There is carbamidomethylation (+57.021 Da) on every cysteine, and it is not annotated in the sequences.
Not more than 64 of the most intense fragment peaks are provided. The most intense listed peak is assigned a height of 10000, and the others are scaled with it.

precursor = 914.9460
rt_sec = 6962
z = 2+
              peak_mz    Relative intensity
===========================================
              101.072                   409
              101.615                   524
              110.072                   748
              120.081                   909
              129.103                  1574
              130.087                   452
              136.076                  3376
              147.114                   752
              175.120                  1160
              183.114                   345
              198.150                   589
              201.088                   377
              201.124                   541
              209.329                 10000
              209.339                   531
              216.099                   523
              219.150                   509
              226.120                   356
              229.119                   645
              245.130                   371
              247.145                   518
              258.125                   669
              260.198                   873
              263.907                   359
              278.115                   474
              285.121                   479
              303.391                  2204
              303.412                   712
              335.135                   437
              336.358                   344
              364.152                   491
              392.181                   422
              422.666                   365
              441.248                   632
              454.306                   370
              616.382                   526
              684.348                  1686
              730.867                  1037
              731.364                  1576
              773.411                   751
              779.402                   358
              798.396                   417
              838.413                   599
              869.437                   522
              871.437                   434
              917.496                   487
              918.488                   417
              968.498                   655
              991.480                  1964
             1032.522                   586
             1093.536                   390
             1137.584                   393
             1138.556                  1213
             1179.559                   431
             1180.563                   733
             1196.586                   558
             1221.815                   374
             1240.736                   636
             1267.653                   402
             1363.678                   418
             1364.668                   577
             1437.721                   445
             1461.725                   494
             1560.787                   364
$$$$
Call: [+27.9949]-SIYGNKFPDENFELK 0.80 / something unlisted 0.20
Measured neutral mass: 1827.877 Da
Interpreted peaks: y1 147.114, y2 260.198, y6 779.402, y8 991.480, y9 1138.556, y12 1437.721, b2 229.119, b3 392.181, b7 838.413, y1-H2O 129.103, y1-NH3 130.087, a2 201.124, int YGN 335.135, imm F 120.081, imm Y 136.076

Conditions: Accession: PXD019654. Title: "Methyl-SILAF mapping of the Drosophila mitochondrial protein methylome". The sample was sourced from Drosophila melanogaster. enzyme=trypsin. Ions fragmented via HCD.